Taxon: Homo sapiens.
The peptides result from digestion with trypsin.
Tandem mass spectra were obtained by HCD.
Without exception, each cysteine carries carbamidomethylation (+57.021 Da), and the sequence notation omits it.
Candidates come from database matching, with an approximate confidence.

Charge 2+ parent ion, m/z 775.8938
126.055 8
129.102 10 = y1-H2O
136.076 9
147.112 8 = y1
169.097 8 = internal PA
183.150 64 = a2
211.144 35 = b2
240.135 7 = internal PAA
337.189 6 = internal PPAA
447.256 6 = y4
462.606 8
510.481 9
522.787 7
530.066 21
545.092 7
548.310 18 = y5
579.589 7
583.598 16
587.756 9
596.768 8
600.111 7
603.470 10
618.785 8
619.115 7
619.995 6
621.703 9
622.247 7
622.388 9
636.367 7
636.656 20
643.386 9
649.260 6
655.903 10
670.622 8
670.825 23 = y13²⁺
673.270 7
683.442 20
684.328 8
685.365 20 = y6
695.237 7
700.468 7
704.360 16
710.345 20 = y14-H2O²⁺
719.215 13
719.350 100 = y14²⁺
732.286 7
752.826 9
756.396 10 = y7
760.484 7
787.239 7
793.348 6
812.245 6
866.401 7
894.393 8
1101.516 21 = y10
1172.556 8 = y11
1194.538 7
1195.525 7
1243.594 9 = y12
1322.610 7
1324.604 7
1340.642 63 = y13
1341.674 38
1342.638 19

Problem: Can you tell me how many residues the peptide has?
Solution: The peptide has 15 residues.

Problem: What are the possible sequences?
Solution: LPPAASEEAHTSNVK
Certainty: very high
Not ruled out: n/a

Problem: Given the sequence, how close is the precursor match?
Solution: By calculation the m/z is 775.8941, which means an error of -0.4 ppm.